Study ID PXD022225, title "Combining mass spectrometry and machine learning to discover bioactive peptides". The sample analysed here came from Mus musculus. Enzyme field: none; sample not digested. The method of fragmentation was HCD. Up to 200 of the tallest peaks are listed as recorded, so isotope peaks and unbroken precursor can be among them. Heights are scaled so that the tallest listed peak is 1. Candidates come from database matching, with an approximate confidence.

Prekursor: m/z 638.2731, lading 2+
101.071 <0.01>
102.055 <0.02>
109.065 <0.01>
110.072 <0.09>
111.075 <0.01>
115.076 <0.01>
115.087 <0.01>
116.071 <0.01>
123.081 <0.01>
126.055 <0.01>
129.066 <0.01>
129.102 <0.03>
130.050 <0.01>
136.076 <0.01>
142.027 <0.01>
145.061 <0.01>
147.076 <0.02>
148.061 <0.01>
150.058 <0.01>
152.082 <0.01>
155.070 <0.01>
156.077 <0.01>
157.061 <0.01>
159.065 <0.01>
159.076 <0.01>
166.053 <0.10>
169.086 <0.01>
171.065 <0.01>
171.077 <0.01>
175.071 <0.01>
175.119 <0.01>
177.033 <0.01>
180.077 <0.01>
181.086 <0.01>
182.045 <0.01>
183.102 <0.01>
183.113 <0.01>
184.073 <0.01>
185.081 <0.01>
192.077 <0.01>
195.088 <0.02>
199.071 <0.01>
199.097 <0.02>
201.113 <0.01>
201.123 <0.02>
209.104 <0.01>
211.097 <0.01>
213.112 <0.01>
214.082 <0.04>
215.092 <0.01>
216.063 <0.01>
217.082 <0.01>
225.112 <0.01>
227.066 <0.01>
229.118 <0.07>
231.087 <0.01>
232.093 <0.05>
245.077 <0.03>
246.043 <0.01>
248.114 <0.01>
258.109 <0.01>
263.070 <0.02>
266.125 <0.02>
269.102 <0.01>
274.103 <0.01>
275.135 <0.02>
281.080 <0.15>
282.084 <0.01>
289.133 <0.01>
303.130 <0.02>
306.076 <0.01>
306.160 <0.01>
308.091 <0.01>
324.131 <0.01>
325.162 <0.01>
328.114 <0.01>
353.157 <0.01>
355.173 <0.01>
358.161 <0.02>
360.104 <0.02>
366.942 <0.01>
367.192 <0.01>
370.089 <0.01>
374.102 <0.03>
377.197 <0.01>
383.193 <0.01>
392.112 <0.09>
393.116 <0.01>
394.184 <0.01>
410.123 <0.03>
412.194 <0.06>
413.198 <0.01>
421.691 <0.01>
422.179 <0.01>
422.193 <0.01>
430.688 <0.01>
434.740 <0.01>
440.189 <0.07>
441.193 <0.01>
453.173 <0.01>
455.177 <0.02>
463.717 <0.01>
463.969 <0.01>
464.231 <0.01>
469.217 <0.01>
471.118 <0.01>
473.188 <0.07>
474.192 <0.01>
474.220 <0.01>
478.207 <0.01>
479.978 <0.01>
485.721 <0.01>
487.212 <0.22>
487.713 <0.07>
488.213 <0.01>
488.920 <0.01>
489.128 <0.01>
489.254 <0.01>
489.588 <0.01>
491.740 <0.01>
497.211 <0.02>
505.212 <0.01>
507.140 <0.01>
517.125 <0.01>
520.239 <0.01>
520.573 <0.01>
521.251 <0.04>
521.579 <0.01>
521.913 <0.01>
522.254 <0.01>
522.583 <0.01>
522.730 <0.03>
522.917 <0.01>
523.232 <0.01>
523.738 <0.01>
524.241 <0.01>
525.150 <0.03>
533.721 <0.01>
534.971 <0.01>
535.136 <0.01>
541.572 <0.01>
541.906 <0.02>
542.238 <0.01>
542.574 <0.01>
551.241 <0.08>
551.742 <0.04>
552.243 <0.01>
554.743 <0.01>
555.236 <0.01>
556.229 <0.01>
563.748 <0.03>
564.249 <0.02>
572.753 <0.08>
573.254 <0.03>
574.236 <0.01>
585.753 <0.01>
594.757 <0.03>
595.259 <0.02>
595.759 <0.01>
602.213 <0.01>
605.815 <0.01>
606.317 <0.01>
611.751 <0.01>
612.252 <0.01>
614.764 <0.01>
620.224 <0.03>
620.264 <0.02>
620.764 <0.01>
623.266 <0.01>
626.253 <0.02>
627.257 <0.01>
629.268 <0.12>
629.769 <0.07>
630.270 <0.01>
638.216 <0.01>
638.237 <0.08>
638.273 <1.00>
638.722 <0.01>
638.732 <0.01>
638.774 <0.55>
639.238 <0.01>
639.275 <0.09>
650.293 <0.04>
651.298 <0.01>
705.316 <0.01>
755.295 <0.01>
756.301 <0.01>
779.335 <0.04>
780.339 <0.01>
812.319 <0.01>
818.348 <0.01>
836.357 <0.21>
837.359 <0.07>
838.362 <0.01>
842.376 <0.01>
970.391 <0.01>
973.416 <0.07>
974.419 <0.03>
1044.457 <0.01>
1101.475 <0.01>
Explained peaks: 638.273 is precursor++, 638.774 is precursor++ M+1, 487.212 is y_9++, 836.357 is y_8, 629.268 is precursor-H2O++, 110.072 is immonium H, 639.275 is precursor++ M+2, 551.241 is y_11++, 440.189 is b_5, 487.713 is y_9++ M+1, 629.769 is precursor-H2O++ M+1, 973.416 is y_9, 837.359 is y_8 M+1, 412.194 is a_5, 232.093 is b_3, 521.251 is y_5, 650.293 is y_6, 551.742 is y_11++ M+1, 779.335 is y_7, 214.082 is b_3-H2O, 594.757 is y_12++, 522.730 is y_10++, 974.419 is y_9 M+1, 563.748 is b_12++, 275.135 is a_4, 497.211 is b_6, 626.253 is b_7, 564.249 is b_12++ M+1, 595.259 is y_12++ M+1, 266.125 is internal GAH, 195.088 is internal HG, 303.130 is b_4, 102.055 is immonium E, 147.076 is a_2, 755.295 is b_8, 523.738 is y_10++ M+2, 145.061 is internal SG, 780.339 is y_7 M+1, 289.133 is y_2-NH3, 542.238 is y_11-H2O++, 209.104 is internal AH, 422.179 is b_5-H2O, 523.232 is y_10++ M+1, 1101.475 is y_11, 175.071 is b_2, 441.193 is b_5 M+1, 651.298 is y_6 M+1, 157.061 is b_2-H2O, 488.213 is y_9++ M+2, 595.759 is y_12++ M+2, 478.207 is y_9-H2O++, 630.270 is precursor-H2O++ M+2, 838.362 is y_8 M+2, 150.058 is y_1, 129.066 is internal GA, 554.743 is b_12-H2O++, 413.198 is a_5 M+1, 585.753 is y_12-H2O++, 1044.457 is y_10, 524.241 is y_10++ M+3, 812.319 is b_9, 464.231 is y_4, 274.103 is internal EGS, 377.197 is y_3, 306.160 is y_2, 522.254 is y_5 M+1, 469.217 is a_6, 756.301 is b_8 M+1, 970.391 is b_11, 555.236 is b_12-NH3++, 818.348 is y_8-H2O, 159.076 is internal SA, 627.257 is b_7 M+1, 101.071 is internal GA-CO, 353.157 is internal SGAH, 324.131 is internal HGE, 111.075 is immonium H M+1, 453.173 is internal HGEE, 552.243 is y_11++ M+2
Suggested sequence: SSGAHGEEGSARM
Match confidence: 99%
Could also be: none
Modifications: none
Molecular formula: C48H78N18O21S
Calculated mass: 1274.5310 Da
Share of listed intensity explained: 68%
Cleavages seen: 12 of 12
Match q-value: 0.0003
From protein: Cytochrome c oxidase subunit 6A1, mitochondrial (Cox6a1, P43024)
Protein positions: 27-39
Species: Mus musculus
Neutral mass: 1274.532 Da